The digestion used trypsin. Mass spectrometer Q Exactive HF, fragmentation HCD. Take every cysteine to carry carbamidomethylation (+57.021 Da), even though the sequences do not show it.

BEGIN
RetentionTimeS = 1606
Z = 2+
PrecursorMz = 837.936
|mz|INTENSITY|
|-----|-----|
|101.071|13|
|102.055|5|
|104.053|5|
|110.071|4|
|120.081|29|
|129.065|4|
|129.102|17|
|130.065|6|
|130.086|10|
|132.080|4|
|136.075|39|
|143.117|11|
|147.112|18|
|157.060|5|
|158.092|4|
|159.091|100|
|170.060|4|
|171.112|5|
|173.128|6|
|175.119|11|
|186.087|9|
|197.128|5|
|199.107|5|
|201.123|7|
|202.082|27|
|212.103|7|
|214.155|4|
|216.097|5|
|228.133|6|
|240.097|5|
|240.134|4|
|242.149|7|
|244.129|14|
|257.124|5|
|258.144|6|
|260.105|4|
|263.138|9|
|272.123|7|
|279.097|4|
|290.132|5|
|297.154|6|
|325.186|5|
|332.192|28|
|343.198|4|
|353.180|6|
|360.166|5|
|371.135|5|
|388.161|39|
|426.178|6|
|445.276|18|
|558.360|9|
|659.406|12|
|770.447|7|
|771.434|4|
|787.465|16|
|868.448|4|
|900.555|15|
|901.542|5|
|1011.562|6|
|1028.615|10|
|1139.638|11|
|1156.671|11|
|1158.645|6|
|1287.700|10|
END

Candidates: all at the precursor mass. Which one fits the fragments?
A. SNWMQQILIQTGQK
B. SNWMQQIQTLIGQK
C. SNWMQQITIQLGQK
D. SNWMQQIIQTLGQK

It's B: SNWMQQIQTLIGQK.

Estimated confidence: 0.99
Assignments:
147.112  y1
332.192  y3
445.276  y4
558.360  y5
659.406  y6
787.465  y7
900.555  y8
1028.615  y9
1156.671  y10
1287.700  y11
202.082  b2
388.161  b3
129.102  y1-18
130.086  y1-17
258.144  y2-17
770.447  y7-17
1139.638  y10-17
371.135  b3-17
360.166  a3
143.117  int. IG-28
158.092  int. GQ-28
171.112  int. IG
186.087  int. GQ
214.155  int. QI-28
242.149  int. QI
257.124  int. QQ
260.105  int. MQ
325.186  int. IQT-18
343.198  int. IQT
101.071  Imm-Q
104.053  Imm-M
159.091  Imm-W